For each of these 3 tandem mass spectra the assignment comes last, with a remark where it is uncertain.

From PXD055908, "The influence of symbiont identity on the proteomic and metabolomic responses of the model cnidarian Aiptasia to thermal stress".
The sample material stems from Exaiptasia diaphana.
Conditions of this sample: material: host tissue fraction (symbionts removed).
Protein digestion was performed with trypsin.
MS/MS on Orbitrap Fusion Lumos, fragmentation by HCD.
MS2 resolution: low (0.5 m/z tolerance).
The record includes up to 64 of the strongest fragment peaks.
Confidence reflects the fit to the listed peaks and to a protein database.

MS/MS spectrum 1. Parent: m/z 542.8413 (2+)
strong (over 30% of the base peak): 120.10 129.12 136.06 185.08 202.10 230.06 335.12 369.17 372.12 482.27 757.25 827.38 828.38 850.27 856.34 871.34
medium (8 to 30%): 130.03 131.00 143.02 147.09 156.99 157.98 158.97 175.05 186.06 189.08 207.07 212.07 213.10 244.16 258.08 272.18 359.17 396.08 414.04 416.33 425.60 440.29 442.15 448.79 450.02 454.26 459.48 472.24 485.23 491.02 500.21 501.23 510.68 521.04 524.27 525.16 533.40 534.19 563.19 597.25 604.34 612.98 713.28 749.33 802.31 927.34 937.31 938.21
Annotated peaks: y1 +K (147.09); y3 +PQ (372.12); y4 +L (485.23); y7 +TIK (827.38); b1 +(+57.02)-T (158.97); b2 +V (258.08); b3 +T (359.17); b4 +I (472.24); b6 +KL (713.28); a2 (230.06)
First choice: (+57.02)-TVTIKLPQK, 75%

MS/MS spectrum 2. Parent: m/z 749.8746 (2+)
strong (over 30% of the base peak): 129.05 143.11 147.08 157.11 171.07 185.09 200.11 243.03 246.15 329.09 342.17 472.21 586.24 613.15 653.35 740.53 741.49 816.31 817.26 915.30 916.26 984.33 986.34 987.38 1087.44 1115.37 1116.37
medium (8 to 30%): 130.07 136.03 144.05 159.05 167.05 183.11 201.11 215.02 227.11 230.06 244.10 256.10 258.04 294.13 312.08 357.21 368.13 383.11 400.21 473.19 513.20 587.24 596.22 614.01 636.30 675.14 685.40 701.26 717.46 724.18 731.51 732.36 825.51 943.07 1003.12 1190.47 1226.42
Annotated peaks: y1 +K (147.08); y2 +V (246.15); y4 +PE (472.21); y5 +N (586.24); y6 +D (701.26); y7 +D (816.31); y8 +V (915.30); y9 +A (986.34); y10 +E (1115.37); b2 +AL (185.09); b3 +A (256.10); b5 +QE (513.20); y1-H2O (129.05); y3-H2O (357.21); b2-H2O (167.05); a2 (157.11); parent-H2O++ (740.53); y4 13C (473.19); y5 13C (587.24); y7 13C (817.26); y8 13C (916.26); y9 13C (987.38); y10 13C (1116.37)
First choice: ALAQEAVDDNPEVK, 99%

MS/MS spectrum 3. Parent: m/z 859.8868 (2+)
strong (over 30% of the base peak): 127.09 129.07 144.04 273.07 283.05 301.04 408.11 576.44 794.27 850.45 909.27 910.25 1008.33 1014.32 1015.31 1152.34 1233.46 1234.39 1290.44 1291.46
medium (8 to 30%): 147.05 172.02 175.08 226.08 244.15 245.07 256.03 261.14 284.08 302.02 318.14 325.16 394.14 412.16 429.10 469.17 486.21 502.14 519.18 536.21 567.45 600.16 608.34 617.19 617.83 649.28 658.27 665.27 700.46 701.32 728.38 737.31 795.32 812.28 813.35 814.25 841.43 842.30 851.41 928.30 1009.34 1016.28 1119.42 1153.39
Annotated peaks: y1 +K (147.05); y2 +N (261.14); y3 +F (408.11); y4 +Q (536.21); y5 +E (665.27); y6 +E (794.27); y7 +D (909.27); y8 +V (1008.33); y10 +PQ (1233.46); y10++ (617.19); y11 +G (1290.44); b2 +NE(+57.02) (301.04); b3 +Q (429.10); b4 +G (486.21); y1-H2O (129.07); y4-NH3 (519.18); y9-NH3 (1119.42); y10-H2O++ (608.34); b2-H2O (283.05); b3-NH3 (412.16); b4-NH3 (469.17); a2 (273.07); parent-H2O++ (850.45); y7 13C (910.25); y8 13C (1009.34); y10 13C (1234.39); y11 13C (1291.46)
First choice: NE(+57.02)QGPQVDEEQFNK, 45%; alternatively (+57.02)-NEQGPQVDEEQFNK, 35%
The site of the modification is ambiguous.